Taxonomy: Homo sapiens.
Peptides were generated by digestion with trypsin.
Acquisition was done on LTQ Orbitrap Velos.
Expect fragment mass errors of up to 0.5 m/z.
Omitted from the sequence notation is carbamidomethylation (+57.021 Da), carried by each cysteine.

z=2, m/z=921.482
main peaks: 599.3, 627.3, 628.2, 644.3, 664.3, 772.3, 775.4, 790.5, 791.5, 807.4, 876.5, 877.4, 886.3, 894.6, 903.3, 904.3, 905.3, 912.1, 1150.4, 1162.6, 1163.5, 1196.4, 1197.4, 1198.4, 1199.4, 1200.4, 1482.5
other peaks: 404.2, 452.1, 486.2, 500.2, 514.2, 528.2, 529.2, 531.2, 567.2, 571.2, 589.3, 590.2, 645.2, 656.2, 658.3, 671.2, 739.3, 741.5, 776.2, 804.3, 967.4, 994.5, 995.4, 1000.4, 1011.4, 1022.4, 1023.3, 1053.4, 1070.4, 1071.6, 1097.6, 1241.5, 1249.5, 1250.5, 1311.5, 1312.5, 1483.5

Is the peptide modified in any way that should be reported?
Yes, report a SILAC label on K16.

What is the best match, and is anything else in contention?
1. LFVGNLPTDITEEDFK[Label:2H(4)] - very likely

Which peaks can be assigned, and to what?
ion	m/z
b5-NH3	514.2
b5	531.2
b6-NH3	627.3
b6-NH3 M+1	628.2
b6	644.3
b6 M+1	645.2
y11++	656.2
y5	671.2
b7	741.5
y6	772.3
y14++	791.5
y8	1000.4
b10-NH3	1053.4
b10	1070.4
y10	1198.4
y10 M+1	1199.4
y11	1311.5
y11 M+1	1312.5
y13	1482.5
y13 M+1	1483.5

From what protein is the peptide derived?
Paraspeckle component 1 (PSPC1, Q8WXF1), residues 84 to 99.

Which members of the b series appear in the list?
b5, b6, b7 and b10.